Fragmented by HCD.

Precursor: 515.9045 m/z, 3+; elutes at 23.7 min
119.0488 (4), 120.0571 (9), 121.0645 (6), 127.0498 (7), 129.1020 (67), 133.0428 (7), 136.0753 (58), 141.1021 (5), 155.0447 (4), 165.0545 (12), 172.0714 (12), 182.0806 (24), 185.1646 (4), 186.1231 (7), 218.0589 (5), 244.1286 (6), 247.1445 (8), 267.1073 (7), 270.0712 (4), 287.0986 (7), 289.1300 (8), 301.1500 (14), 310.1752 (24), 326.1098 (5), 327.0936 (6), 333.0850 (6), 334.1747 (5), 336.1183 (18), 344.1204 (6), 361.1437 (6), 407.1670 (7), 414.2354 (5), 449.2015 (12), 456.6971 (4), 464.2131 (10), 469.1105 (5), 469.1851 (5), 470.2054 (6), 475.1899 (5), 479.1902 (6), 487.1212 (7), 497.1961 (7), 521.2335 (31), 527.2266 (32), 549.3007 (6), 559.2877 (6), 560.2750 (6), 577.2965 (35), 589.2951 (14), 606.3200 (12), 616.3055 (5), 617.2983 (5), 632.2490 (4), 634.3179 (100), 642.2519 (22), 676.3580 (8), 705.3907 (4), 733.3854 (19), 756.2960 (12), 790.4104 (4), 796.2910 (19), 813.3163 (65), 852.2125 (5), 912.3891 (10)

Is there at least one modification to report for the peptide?
No, nothing to report.

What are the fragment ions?
527.2266 = y4; 813.3163 = y7 +NDG; 407.1670 = y7²⁺; 244.1286 = b2 +KD; 301.1500 = b3 +G; 464.2131 = b4 +Y; 577.2965 = b5 +L; 676.3580 = b6 +V; 733.3854 = b7 +G; 796.2910 = y7-NH3; 559.2877 = b5-H2O; 560.2750 = b5-NH3; 549.3007 = a5; 705.3907 = a7; 287.0986 = int. GND; 289.1300 = int. GCK; 334.1747 = int. GYL; 336.1183 = int. DGY; 344.1204 = int. GNDG; 449.2015 = int. DGYL; 136.0753 = imm(Y)

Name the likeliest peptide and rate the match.
KDGYLVGNDGCKYN [98%]

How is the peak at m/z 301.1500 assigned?
m/z 301.1500 is b3: the first 3 residues (KDG), charge 1+.